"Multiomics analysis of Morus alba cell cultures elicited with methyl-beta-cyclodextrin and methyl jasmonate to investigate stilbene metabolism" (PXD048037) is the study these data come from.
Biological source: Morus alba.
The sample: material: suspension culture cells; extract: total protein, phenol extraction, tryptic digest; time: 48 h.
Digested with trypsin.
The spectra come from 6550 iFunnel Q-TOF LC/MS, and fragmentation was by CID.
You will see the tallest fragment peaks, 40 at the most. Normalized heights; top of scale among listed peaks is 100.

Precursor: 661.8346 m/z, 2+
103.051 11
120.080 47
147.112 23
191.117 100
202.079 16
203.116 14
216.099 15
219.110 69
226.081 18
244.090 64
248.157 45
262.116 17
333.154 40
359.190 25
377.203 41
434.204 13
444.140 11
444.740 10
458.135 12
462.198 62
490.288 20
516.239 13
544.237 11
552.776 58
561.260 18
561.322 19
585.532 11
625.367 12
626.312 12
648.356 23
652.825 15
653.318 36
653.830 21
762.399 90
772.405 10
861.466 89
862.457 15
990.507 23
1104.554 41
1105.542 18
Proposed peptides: {"AFNEVNSALETK": "very high, 99%"}
PTMs: none
Elemental formula: C57H91N15O21
Calculated monoisotopic mass: 1321.6514 Da
Error: +2.5 ppm
Cleavages seen: 11 of 11
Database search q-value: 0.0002
Precursor neutral mass: 1321.655 Da
Stretches of unproven order: none
Marked peaks:
120.080,imm. F
147.112,y1
191.117,a2
202.079,int NS
216.099,int NE-CO
219.110,b2
226.081,int NE-H2O
244.090,int NE
248.157,y2
262.116,int FN
333.154,b3
359.190,y3-H2O
377.203,y3
434.204,a4
462.198,b4
490.288,y4
544.237,b5-NH3
552.776,y10²⁺
561.260,b5
561.322,y5
626.312,y11²⁺
648.356,y6
652.825,parent-H2O²⁺
653.318,parent-NH3²⁺
762.399,y7
861.466,y8
990.507,y9
1104.554,y10